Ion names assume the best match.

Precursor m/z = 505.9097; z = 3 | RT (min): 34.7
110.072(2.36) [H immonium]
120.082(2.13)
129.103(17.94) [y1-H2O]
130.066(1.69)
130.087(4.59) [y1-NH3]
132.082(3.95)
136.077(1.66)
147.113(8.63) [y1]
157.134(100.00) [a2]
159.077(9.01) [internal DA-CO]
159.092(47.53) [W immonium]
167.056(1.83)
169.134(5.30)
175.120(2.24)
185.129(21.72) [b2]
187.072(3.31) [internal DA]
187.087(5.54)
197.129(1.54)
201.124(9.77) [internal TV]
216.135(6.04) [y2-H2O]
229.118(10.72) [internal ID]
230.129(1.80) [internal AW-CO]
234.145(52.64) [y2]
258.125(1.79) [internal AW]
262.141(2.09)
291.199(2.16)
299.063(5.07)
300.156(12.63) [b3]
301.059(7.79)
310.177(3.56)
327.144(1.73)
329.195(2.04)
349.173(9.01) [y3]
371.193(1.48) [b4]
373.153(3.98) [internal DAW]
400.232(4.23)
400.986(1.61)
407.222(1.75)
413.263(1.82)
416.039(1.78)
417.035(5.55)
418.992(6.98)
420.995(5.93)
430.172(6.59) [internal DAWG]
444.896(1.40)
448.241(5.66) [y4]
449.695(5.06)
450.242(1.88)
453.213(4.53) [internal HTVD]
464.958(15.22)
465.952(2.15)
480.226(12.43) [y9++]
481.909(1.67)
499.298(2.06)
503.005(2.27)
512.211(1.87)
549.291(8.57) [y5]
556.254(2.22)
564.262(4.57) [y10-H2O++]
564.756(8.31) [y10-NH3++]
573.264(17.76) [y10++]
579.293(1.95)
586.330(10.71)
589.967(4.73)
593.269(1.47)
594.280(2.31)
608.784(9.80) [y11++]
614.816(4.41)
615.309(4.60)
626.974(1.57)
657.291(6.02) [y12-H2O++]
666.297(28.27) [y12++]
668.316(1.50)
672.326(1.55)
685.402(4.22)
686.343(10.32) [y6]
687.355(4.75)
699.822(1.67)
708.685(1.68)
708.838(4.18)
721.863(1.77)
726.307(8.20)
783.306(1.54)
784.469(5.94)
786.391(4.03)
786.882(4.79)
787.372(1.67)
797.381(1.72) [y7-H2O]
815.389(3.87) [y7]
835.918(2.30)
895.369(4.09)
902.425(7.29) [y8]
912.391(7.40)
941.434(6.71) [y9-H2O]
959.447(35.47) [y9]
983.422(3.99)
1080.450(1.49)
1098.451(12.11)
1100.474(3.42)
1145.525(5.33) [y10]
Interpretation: AIDAWGSEHTVDSK, probability 99%
Modifications: none
Chemical formula: C65H98N18O24
Share of listed intensity explained: 69%
Taxon: Homo sapiens
Order not fixed by the main ion series: A1-I2

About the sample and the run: Taxon: Homo sapiens. These are HCD spectra.